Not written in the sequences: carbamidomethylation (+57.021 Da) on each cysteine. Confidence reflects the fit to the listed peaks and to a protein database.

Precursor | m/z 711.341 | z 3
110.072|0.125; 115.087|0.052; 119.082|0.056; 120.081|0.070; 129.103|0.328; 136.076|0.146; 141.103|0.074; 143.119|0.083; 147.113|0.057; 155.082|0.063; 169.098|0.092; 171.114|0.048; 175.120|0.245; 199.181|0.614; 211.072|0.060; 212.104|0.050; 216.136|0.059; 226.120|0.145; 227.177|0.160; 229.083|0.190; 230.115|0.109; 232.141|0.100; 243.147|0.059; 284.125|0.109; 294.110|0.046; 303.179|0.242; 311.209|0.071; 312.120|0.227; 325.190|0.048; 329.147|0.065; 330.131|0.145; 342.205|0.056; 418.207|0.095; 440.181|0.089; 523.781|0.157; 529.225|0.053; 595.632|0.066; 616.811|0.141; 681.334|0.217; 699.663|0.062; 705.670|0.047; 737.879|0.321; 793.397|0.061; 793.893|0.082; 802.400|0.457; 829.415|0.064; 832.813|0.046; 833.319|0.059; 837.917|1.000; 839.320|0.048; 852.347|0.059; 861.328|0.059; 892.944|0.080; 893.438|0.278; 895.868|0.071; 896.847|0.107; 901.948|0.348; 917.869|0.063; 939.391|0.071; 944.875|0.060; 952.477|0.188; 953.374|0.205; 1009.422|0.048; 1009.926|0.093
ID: (fo)-EATQAEIEADRSYQHSLR
Match confidence: high
Modified residues: formylation on the N-terminus; Elemental formula: C88H138N28O34; Calculated monoisotopic mass: 2130.9930 Da; Explained intensity: 56%; Bonds covered: 9 of 17; From protein: Laminin subunit gamma-2 (LAMC2, Q13753); Location: 833-850; Taxon: Homo sapiens; Observed mass: 2131.001 Da; Stretches of unproven order: E1-A2, A9-D10, R11-L17
Peaks accounted for:
110.072|0.125 (imm H); 115.087|0.052 (?); 119.082|0.056 (?); 120.081|0.070 (?); 129.103|0.328 (?); 136.076|0.146 (imm Y); 141.103|0.074 (?); 143.119|0.083 (?); 147.113|0.057 (?); 155.082|0.063 (?); 169.098|0.092 (?); 171.114|0.048 (?); 175.120|0.245 (y1); 199.181|0.614 (?); 211.072|0.060 (b2-H2O); 212.104|0.050 (int. TQ-H2O); 216.136|0.059 (?); 226.120|0.145 (?); 227.177|0.160 (?); 229.083|0.190 (b2); 230.115|0.109 (int. TQ); 232.141|0.100 (?); 243.147|0.059 (?); 284.125|0.109 (?); 294.110|0.046 (?); 303.179|0.242 (?); 311.209|0.071 (?); 312.120|0.227 (b3-H2O); 325.190|0.048 (?); 329.147|0.065 (int. QAE); 330.131|0.145 (b3); 342.205|0.056 (?); 418.207|0.095 (?); 440.181|0.089 (b4-H2O); 523.781|0.157 (y8++); 529.225|0.053 (b5); 595.632|0.066 (?); 616.811|0.141 (y10++); 681.334|0.217 (y11++); 699.663|0.062 (?); 705.670|0.047 (parent-NH3+++); 737.879|0.321 (y12++); 793.397|0.061 (y13-H2O++); 793.893|0.082 (y13-NH3++); 802.400|0.457 (y13++); 829.415|0.064 (?); 832.813|0.046 (?); 833.319|0.059 (?); 837.917|1.000 (y14++); 839.320|0.048 (?); 852.347|0.059 (?); 861.328|0.059 (?); 892.944|0.080 (y15-H2O++); 893.438|0.278 (y15-NH3++); 895.868|0.071 (?); 896.847|0.107 (?); 901.948|0.348 (y15++); 917.869|0.063 (?); 939.391|0.071 (?); 944.875|0.060 (?); 952.477|0.188 (y16++); 953.374|0.205 (?); 1009.422|0.048 (?); 1009.926|0.093 (?)

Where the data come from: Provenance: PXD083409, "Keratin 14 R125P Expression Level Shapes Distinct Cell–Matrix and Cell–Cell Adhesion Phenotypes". The sample under study is from Homo sapiens. Conditions of this sample: material: integrin adhesion complexes from keratinocytes; time: 72 h culture; extract: DTBP-crosslinked integrin adhesion complex isolation, in-gel trypsin digestion. The protease here was trypsin. The mass spectrometer used for acquisition was Q Exactive HF.